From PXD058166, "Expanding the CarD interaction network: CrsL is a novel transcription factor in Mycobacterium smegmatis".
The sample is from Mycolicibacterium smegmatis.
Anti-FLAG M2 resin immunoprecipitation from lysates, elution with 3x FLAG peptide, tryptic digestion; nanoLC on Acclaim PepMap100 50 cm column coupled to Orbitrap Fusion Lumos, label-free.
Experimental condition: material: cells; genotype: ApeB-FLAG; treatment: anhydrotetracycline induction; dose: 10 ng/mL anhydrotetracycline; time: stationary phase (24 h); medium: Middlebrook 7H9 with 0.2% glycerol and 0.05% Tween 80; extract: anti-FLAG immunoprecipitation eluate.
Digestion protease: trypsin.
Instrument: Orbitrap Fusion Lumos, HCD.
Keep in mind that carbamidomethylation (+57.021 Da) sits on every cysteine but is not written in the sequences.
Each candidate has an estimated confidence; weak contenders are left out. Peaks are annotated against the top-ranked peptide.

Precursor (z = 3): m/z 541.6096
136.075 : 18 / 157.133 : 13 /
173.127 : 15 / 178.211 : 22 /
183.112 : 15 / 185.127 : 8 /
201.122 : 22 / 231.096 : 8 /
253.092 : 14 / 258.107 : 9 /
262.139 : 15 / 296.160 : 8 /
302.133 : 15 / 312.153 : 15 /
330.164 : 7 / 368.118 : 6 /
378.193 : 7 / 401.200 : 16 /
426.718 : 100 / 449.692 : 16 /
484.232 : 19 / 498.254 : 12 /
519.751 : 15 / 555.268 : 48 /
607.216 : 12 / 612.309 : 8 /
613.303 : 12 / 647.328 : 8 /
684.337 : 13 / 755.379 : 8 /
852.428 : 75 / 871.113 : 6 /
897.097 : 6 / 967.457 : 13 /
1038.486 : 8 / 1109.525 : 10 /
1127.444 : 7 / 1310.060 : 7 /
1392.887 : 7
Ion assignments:
y5 613.303
y6 684.337
y7 755.379
y7 2+ 378.193
y8 852.428
y8 2+ 426.718
y9 967.457
y9 2+ 484.232
y10 1038.486
y10 2+ 519.751
y11 1109.525
y11 2+ 555.268
y13 2+ 647.328
b2 201.122
b3 330.164
b4 401.200
b2-H2O 183.112
b3-H2O 312.153
a2 173.127
int. AI-CO 157.133
int. AI 185.127
int. TE 231.096
int. DH 253.092
int. AAD 258.107
int. TEA 302.133
Best hit: VTEAIAADPAADHSVR, 99%
Mods: none; Mass error: +0.6 ppm; Bonds covered: 10 of 15; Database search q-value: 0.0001; Observed mass: 1621.807 Da